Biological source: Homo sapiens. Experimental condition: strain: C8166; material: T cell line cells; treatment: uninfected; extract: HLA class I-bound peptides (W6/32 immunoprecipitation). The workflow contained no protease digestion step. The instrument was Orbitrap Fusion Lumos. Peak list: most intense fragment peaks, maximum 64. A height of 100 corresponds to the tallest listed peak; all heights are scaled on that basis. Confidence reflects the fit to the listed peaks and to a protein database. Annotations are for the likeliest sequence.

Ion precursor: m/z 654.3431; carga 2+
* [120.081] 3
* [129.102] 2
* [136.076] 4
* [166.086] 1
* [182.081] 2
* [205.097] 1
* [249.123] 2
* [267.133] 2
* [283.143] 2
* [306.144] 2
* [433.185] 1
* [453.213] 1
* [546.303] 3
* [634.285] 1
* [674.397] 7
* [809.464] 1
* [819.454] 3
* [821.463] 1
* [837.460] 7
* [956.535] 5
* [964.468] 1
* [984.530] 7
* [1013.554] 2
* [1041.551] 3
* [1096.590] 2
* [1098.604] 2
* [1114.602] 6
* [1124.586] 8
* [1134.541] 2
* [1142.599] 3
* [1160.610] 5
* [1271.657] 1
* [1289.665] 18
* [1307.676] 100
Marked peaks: y1 166.09, y2 267.13, y5 634.29, b4 546.30, b5 674.40, b6 837.46, b7 984.53, b8 1041.55, b9 1142.60, y2-H2O 249.12, y3-H2O 306.14, y4-H2O 453.21, y9-NH3 1134.54, b6-H2O 819.45, b9-H2O 1124.59, a6 809.46, a7 956.54, a8 1013.55, a9 1114.60, p 1307.68, imm F 120.08, imm Y 136.08
Proposed sequence: REFLKYFGTF - 99%
PTMs: none
Formula: C65H90N14O15
Precursor mass error: +0.5 ppm
Bond coverage: 6 of 9
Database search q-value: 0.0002
Protein: Plasminogen receptor (KT) (PLGRKT, Q9HBL7)
Location: 51-60
Organism: Homo sapiens
Precursor neutral mass: 1306.672 Da
Order not shown by the fragments: R1-L4